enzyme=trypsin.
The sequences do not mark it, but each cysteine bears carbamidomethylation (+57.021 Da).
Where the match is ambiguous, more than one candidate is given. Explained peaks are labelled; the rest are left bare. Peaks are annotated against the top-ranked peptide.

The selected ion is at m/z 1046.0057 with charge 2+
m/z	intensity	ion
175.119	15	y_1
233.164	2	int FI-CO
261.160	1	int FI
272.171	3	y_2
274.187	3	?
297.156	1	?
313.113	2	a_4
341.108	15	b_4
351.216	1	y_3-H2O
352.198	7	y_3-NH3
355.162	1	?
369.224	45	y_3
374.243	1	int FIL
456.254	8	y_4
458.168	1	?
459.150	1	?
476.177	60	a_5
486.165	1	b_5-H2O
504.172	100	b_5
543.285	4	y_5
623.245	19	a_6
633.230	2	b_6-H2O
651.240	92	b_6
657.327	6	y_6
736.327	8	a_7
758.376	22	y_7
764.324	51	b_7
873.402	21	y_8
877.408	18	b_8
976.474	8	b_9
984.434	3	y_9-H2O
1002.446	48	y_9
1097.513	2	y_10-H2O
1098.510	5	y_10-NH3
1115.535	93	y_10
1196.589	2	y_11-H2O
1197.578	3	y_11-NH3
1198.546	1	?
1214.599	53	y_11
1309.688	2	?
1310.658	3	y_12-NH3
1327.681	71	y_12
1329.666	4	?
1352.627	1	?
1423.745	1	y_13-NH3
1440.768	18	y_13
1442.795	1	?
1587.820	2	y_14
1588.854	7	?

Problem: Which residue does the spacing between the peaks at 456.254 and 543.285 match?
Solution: The gap is 87.031, which matches serine (S), residue mass 87.032.

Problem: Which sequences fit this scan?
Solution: [Gln->pyro-Glu]-QDGGYFILVIEDTNSSPPR (confidence 99%)

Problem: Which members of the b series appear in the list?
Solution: b4, b5, b6, b7, b8 and b9.

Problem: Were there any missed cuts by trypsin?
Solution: None were missed.

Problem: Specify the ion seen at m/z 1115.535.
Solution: The signal at m/z 1115.535 is annotated y_10: the last 10 residues (IEDTNSSPPR), charge 1+.